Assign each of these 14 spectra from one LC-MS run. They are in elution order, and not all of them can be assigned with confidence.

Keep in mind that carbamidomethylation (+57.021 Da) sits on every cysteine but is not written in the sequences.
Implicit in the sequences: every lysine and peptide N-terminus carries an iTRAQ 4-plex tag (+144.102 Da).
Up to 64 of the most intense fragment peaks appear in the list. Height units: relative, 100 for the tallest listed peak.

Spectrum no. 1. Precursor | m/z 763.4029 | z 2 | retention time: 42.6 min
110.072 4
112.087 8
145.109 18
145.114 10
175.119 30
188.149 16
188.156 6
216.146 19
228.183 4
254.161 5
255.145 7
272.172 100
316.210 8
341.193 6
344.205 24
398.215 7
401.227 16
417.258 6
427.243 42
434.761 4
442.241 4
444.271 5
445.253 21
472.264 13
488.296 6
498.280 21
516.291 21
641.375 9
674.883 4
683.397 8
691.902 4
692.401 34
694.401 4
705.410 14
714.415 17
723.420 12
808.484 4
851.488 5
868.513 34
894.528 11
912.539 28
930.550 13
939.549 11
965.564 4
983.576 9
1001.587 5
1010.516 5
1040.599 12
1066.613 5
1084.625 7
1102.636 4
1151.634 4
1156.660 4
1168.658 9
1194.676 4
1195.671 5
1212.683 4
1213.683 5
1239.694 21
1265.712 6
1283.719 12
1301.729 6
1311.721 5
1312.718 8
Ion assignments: [(112.09, "imm(R-NH3)"), (145.11, "cleaved tag"), (175.12, "y1"), (188.15, "a1"), (216.15, "b1"), (254.16, "y2-H2O"), (255.15, "y2-NH3"), (272.17, "y2"), (316.21, "a2"), (341.19, "y3-H3PO4"), (344.21, "b2"), (417.26, "a3"), (427.24, "b3-H2O"), (442.24, "y4-H3PO4"), (445.25, "b3"), (488.30, "a4"), (498.28, "b4-H2O"), (516.29, "b4"), (714.42, "parent-H3PO4++"), (912.54, "y7-H3PO4"), (983.58, "y8-H3PO4"), (1010.52, "y7"), (1084.63, "y9-H3PO4"), (1156.66, "b9-H3PO4"), (1212.68, "y10-H3PO4"), (1213.68, "y10-H3PO4 isotope")]
Proposed peptide: AQTAPTKTS(ph)PR
Match confidence: near certain
Also possible: none in contention

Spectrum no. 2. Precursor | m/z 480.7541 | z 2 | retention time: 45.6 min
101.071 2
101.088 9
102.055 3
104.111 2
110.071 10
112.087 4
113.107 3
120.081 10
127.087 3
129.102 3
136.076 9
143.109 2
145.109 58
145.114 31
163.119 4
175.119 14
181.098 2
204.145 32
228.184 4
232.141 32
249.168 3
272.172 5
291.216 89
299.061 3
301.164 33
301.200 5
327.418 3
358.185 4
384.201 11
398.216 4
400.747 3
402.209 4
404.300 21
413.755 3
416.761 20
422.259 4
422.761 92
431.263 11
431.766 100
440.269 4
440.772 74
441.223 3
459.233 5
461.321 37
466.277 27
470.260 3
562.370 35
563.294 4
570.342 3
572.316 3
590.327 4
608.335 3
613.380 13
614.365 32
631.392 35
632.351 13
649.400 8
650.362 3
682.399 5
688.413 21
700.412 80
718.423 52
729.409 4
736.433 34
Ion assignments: no assignments
Proposed peptide: no peptide assigned

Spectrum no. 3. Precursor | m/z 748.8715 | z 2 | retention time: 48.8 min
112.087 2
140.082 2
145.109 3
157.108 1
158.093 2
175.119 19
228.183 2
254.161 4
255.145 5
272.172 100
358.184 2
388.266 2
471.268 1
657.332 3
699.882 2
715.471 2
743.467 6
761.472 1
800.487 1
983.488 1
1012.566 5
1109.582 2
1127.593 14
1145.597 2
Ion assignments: [(112.09, "imm(R-NH3)"), (145.11, "cleaved tag"), (157.11, "y1-H2O"), (158.09, "y1-NH3"), (175.12, "y1"), (254.16, "y2-H2O"), (255.15, "y2-NH3"), (272.17, "y2"), (699.88, "parent-H3PO4++"), (1127.59, "b8-H3PO4")]
Proposed peptide: MS(ph)RQLTHFPR
Match confidence: long shot
Also possible: MSRQLT(ph)HFPR (long shot)
The fragments leave the site open.

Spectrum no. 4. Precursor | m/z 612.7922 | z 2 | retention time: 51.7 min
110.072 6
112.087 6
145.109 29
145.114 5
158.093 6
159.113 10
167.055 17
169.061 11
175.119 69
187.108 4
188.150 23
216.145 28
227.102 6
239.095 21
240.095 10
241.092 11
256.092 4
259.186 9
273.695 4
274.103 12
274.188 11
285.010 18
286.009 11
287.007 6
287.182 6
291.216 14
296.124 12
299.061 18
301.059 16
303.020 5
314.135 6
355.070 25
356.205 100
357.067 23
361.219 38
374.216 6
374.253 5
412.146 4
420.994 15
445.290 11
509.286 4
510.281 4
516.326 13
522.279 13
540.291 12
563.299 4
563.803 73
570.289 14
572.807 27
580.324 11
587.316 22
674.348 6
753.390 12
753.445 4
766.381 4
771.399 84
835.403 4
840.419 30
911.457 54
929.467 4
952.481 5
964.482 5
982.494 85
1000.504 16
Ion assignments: no assignments
Proposed peptide: no peptide assigned

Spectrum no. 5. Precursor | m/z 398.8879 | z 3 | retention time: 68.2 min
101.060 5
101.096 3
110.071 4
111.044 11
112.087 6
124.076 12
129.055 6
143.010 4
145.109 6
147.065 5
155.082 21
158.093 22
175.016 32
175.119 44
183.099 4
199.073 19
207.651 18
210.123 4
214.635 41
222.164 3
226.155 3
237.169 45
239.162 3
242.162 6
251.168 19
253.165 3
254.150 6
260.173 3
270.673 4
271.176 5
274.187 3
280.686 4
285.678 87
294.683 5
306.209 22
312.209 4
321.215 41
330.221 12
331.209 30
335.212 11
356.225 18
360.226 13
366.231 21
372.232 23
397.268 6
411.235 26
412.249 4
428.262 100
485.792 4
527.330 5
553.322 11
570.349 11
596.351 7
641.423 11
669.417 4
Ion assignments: [(112.09, "imm(R-NH3)"), (145.11, "cleaved tag"), (155.08, "internal PG"), (158.09, "y1-NH3"), (175.12, "y1"), (207.65, "b2++"), (214.64, "y4++"), (242.16, "b3-H2O++"), (251.17, "b3++"), (254.15, "internal VPG"), (274.19, "y2"), (285.68, "b4-H3PO4++"), (331.21, "y3"), (335.21, "b5-H3PO4++"), (366.23, "parent-H3PO4+++"), (397.27, "b2-NH3"), (411.24, "y4-NH3"), (412.25, "b7-H3PO4++"), (428.26, "y4"), (527.33, "y5"), (570.35, "b4-H3PO4"), (596.35, "y6-H3PO4"), (669.42, "b5-H3PO4")]
Proposed peptide: LRSS(ph)VPGVR
Match confidence: likely
Also possible: LRS(ph)SVPGVR (long shot)
The fragments leave the site open.

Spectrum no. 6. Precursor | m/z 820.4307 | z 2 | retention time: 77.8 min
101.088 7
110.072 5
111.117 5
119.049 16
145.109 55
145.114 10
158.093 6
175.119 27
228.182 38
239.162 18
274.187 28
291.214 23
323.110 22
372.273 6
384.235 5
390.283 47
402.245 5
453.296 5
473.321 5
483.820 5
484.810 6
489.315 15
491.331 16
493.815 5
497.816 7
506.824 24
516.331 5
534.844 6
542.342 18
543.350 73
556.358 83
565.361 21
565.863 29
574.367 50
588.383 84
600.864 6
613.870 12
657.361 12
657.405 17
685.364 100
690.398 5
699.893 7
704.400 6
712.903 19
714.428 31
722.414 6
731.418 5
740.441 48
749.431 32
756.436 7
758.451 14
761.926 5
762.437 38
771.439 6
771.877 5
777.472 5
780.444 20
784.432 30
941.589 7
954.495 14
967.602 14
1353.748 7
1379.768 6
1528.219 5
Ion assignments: no assignments
Proposed peptide: unknown

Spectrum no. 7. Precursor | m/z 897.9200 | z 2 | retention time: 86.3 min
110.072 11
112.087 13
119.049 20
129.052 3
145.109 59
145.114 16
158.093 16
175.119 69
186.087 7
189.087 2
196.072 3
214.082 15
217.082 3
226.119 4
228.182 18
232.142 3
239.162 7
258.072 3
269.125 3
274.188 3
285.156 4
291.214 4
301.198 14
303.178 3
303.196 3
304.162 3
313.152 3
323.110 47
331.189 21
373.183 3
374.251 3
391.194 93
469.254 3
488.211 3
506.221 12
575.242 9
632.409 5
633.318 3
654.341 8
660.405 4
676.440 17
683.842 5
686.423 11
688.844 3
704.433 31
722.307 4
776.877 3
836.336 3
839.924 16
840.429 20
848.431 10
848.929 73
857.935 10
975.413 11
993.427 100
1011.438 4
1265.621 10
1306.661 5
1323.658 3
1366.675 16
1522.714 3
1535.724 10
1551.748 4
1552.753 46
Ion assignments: [(112.09, "imm(R-NH3)"), (145.11, "cleaved tag"), (158.09, "y1-NH3"), (175.12, "y1"), (189.09, "internal SE-CO"), (217.08, "internal SE"), (303.20, "a1"), (304.16, "y2"), (331.19, "b1"), (373.18, "y3-H2O"), (374.25, "internal TK"), (391.19, "y3"), (488.21, "y4-H2O"), (506.22, "y4"), (575.24, "y5-H3PO4"), (633.32, "y10-H3PO4++"), (676.44, "a3"), (683.84, "y11-H3PO4++"), (686.42, "b3-H2O"), (704.43, "b3"), (722.31, "y6-H3PO4"), (848.93, "parent-H3PO4++"), (993.43, "y9-H3PO4"), (1265.62, "y10-H3PO4"), (1306.66, "b9-H3PO4"), (1366.68, "y11-H3PO4")]
Proposed peptide: WTKPSSFS(ph)DSER
Match confidence: very likely
Also possible: none in contention

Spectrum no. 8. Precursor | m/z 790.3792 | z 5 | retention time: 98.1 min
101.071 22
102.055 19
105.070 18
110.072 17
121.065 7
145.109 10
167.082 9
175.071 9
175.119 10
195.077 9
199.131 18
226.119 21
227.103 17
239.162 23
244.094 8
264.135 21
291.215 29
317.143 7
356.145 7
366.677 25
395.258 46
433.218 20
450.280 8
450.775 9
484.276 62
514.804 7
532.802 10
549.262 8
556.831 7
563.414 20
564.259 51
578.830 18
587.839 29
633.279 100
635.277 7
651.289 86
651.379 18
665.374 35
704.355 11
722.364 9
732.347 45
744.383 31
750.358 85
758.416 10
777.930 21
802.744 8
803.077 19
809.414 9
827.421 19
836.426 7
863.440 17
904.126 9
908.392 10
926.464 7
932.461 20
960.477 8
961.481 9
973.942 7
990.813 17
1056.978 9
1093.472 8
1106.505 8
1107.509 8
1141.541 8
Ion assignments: no assignments
Proposed peptide: unidentified

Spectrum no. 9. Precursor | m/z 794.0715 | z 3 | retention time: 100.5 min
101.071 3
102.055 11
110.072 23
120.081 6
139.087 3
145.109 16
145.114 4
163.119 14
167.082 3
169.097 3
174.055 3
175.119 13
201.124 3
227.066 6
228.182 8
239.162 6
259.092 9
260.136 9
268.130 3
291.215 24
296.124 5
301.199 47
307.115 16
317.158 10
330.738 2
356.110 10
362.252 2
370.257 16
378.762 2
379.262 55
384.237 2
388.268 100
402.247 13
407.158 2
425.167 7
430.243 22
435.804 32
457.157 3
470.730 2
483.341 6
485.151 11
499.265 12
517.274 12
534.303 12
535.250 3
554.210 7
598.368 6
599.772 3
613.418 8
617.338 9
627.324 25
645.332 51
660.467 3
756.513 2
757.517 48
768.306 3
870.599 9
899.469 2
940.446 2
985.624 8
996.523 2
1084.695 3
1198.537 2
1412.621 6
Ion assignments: [(101.07, "imm(Q)"), (102.06, "imm(E)"), (145.11, "cleaved tag"), (291.22, "y1"), (330.74, "y3++"), (370.26, "y2-H2O"), (379.26, "y4++"), (388.27, "y2"), (435.80, "y5++"), (483.34, "internal IPK"), (598.37, "y8-H2O++"), (660.47, "y3"), (757.52, "y4"), (870.60, "y5"), (985.62, "y6"), (1084.70, "y7")]
Proposed peptide: NGLS(ph)QPSEEEVDIPKPK at M+1
Match confidence: toss-up
Also possible: none in contention

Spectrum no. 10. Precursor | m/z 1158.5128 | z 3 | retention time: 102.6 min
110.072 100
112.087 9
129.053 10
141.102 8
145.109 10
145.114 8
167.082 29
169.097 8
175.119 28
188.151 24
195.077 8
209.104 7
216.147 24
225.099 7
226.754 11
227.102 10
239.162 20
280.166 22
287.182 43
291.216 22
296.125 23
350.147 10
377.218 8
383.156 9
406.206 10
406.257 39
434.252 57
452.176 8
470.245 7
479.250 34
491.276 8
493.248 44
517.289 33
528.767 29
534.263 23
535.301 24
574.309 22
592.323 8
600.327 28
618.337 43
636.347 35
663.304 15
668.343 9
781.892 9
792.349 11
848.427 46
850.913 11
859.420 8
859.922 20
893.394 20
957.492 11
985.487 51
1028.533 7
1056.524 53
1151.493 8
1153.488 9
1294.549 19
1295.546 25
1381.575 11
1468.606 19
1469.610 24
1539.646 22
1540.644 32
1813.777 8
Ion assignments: no assignments
Proposed peptide: none found

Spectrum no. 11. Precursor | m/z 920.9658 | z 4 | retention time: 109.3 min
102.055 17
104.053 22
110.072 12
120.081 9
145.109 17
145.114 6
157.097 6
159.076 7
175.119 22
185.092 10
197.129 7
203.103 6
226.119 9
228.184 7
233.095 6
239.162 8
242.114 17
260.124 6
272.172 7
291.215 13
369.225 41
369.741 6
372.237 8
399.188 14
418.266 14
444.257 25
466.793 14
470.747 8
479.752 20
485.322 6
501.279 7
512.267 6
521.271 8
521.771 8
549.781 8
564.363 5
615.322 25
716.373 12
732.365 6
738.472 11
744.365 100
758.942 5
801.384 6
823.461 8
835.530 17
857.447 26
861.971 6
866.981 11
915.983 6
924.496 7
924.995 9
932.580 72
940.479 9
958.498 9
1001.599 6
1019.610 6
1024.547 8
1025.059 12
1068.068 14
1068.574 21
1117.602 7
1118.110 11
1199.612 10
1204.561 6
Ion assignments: no assignments
Proposed peptide: unidentified

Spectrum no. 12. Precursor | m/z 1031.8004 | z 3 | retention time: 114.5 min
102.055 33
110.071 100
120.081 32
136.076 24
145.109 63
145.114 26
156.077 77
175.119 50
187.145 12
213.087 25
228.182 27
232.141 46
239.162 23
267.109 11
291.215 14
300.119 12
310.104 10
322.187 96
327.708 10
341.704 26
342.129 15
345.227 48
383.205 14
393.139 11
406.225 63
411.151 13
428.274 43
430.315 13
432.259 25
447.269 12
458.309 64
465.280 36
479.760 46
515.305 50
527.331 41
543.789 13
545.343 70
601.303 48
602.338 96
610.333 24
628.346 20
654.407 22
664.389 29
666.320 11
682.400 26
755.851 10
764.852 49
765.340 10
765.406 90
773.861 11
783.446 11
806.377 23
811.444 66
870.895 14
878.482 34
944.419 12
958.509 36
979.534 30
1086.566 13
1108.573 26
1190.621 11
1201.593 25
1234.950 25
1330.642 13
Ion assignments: [(102.06, "imm(E)"), (110.07, "imm(H)"), (120.08, "imm(F)"), (136.08, "imm(Y)"), (145.11, "cleaved tag"), (156.08, "y1"), (232.14, "b1"), (267.11, "internal HE"), (341.70, "b5++"), (345.23, "b2"), (383.21, "y5++"), (406.23, "b6++"), (428.27, "y2"), (430.32, "a3"), (447.27, "internal SSK"), (458.31, "b3"), (479.76, "b7++"), (515.31, "y3"), (527.33, "b4-H2O"), (543.79, "b8++"), (545.34, "b4"), (601.30, "b9++"), (602.34, "y4"), (610.33, "internal YSSK"), (654.41, "a5"), (664.39, "b5-H2O"), (682.40, "b5"), (764.85, "b12-H3PO4++"), (765.41, "y5"), (783.45, "a6"), (811.44, "b6"), (878.48, "y6"), (944.42, "b15-H3PO4++"), (958.51, "b7"), (979.53, "y7"), (1086.57, "b8"), (1108.57, "y8"), (1201.59, "b9"), (1330.64, "b10")]
Proposed peptide: SLLSHEFQDET(ph)DTEEETLYSSKH
Match confidence: toss-up
Also possible: SLLSHEFQDETDT(ph)EEETLYSSKH (toss-up)
The fragments leave the site open.

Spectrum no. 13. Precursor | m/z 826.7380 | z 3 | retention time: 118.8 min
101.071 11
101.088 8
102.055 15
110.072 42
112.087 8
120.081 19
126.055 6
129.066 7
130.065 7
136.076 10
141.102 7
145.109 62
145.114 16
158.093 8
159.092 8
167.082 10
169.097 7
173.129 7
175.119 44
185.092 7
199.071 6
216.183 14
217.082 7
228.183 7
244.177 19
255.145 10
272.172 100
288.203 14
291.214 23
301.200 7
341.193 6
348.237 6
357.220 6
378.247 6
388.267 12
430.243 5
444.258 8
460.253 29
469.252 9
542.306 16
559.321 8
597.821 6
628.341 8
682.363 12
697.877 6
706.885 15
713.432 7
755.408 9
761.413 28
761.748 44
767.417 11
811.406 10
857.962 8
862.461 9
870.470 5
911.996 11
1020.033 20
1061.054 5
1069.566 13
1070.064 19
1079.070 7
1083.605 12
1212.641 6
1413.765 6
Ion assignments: no assignments
Proposed peptide: unassigned

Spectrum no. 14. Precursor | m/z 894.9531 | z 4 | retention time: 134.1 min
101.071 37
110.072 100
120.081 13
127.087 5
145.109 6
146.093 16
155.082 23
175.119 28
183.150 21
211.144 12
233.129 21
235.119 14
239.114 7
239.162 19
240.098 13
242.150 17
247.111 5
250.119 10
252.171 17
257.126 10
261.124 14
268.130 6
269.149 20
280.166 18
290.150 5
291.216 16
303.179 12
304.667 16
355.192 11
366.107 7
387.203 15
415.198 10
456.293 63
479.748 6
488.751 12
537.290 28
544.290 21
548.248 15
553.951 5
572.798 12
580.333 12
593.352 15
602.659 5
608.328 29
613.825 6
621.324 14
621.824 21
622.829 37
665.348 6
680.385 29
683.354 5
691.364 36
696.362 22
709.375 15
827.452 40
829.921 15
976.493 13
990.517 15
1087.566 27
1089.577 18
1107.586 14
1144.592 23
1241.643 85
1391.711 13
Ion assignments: [(101.07, "imm(Q)"), (110.07, "imm(H)"), (120.08, "imm(F)"), (127.09, "internal PG-CO"), (145.11, "cleaved tag"), (155.08, "internal PG"), (175.12, "y1"), (183.15, "internal PI-CO"), (211.14, "internal PI"), (233.13, "internal PY-CO"), (235.12, "internal PH"), (242.15, "internal IQ"), (257.13, "internal QQ"), (261.12, "internal PY"), (269.15, "b4++"), (303.18, "b2"), (304.67, "b5++"), (355.19, "b6++"), (366.11, "internal PTS(ph)"), (415.20, "internal PGPY"), (456.29, "y4"), (488.75, "b9-H2O++"), (537.29, "b4"), (544.29, "y9++"), (572.80, "y10++"), (580.33, "a5"), (593.35, "y5"), (608.33, "b5"), (613.83, "b11-H2O++"), (621.32, "y11++"), (621.82, "y11++ isotope"), (622.83, "b11++"), (680.39, "y6"), (683.35, "internal PSTLHF"), (691.36, "b6-H2O"), (696.36, "b12++"), (709.38, "b6"), (827.45, "y7"), (829.92, "b15-H3PO4++"), (976.49, "b9-H2O"), (990.52, "y8"), (1087.57, "y9"), (1089.58, "b10-H2O"), (1107.59, "b10"), (1144.59, "y10"), (1241.64, "y11"), (1391.71, "b12")]
Proposed peptide: ASPHATPSTLHFPTS(ph)PIIQQPGPYFSHPAIR
Match confidence: very likely
Also possible: ASPHATPSTLHFPT(ph)SPIIQQPGPYFSHPAIR (long shot)
The fragments leave the site open.

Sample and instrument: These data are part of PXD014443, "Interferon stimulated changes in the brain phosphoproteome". In terms of species, the sample is from Mus musculus. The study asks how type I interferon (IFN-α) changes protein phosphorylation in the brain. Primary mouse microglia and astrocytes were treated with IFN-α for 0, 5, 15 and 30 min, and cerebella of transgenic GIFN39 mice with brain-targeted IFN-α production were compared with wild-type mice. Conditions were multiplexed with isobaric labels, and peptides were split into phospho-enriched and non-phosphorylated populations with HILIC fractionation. Peptides were produced with trypsin as the protease. MS used: Q Exactive.